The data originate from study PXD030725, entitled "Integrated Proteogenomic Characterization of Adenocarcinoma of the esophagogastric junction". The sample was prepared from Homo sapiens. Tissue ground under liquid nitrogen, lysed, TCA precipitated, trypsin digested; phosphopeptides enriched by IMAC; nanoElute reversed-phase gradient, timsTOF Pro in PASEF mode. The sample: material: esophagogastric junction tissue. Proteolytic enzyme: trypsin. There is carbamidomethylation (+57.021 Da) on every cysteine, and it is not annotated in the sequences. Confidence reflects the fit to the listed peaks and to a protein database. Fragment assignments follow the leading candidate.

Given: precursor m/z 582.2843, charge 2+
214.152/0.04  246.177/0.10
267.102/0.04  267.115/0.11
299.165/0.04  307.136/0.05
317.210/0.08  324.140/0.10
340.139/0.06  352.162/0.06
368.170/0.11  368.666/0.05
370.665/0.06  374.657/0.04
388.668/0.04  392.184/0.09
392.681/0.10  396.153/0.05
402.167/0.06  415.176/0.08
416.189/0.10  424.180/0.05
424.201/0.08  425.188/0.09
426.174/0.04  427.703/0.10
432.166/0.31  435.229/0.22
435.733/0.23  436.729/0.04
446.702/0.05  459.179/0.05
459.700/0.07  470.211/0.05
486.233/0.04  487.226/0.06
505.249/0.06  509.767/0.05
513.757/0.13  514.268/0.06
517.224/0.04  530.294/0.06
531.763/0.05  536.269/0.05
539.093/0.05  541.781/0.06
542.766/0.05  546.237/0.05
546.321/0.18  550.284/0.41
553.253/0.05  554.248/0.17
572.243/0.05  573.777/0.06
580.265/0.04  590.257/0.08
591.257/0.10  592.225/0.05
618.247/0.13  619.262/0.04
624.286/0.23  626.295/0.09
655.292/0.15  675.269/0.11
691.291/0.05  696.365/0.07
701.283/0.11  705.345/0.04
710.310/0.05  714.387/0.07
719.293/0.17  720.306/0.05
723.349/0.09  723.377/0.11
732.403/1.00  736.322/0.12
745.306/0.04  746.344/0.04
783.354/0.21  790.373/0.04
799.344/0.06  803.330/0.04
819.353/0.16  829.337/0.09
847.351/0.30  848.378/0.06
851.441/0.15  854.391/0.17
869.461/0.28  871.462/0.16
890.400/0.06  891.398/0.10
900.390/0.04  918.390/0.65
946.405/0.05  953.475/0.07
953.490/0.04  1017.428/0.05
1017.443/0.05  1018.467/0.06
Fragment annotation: y(2) +VK at 246.177, y(3) +A at 317.210, y(5) +TQ at 546.321, y(6) +W at 732.403, y(7) +H at 869.461, y(7)^2 at 435.229, b(3) +M(ox)FH at 432.166, b(4) +W at 618.247, b(5) +T at 719.293, b(6) +Q at 847.351, b(6)^2 at 424.180, b(7) +A at 918.390, b(7)^2 at 459.700, b(8) +V at 1017.443, y(6)-H2O at 714.387, y(7)-H2O at 851.441, b(3)-CH4SO at 368.170, b(4)-CH4SO at 554.248, b(5)-CH4SO at 655.292, b(5)-H2O at 701.283, b(6)-CH4SO at 783.354, b(6)-H2O at 829.337, b(6)-H2O^2 at 415.176, b(7)-CH4SO at 854.391, b(7)-H2O at 900.390, a(2) at 267.115, a(6) at 819.353, prec-CH4SO^2 at 550.284, prec-NH3^2 at 573.777, int WTQ at 416.189, int HWT at 425.188, int WTQA at 487.226, y(7)^2 13C at 435.733
Shortlist:
* M(ox)FHWTQAVK (0.99)
Monoisotopic mass: 1162.5594 Da
Explained intensity: 59%
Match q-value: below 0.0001
Taxon: Homo sapiens
Neutral mass: 1162.554 Da
Order taken from the database: M1-F2